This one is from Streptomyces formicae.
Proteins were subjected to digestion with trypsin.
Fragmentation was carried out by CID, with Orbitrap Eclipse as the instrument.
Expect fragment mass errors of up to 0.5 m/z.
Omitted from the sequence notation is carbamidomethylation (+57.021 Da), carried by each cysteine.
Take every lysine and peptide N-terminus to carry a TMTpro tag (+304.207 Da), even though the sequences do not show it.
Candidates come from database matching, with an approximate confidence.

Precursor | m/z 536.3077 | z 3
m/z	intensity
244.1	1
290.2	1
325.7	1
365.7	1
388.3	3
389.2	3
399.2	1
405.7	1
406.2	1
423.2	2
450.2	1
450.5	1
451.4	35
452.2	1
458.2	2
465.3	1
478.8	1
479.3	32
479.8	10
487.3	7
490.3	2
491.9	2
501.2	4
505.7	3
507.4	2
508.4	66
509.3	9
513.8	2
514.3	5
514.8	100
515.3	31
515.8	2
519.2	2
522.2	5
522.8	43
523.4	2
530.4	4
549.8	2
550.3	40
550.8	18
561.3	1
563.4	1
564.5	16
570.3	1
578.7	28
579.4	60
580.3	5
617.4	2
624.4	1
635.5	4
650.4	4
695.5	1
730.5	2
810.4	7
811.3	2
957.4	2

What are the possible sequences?
TAFADFAAGK
Certainty: 99%

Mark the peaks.
451.4 [y1]; 452.2 [y1 iso1]; 479.3 [b6++]; 505.7 [b7-H2O++]; 508.4 [y2]; 509.3 [y2 iso1]; 514.8 [b7++]; 530.4 [p-H2O+++]; 550.3 [b8++]; 578.7 [b9++]; 579.4 [y3]; 580.3 [y3 iso1]; 650.4 [y4]; 810.4 [b5]; 811.3 [b5 iso1]

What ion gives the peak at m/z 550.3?
mz=550.3; ion=b8++; description=the first 8 residues (TAFADFAA), charge 2+

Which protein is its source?
Putative secreted solute-binding protein (KY5_6176, A0A291QI87), residues 256 to 265.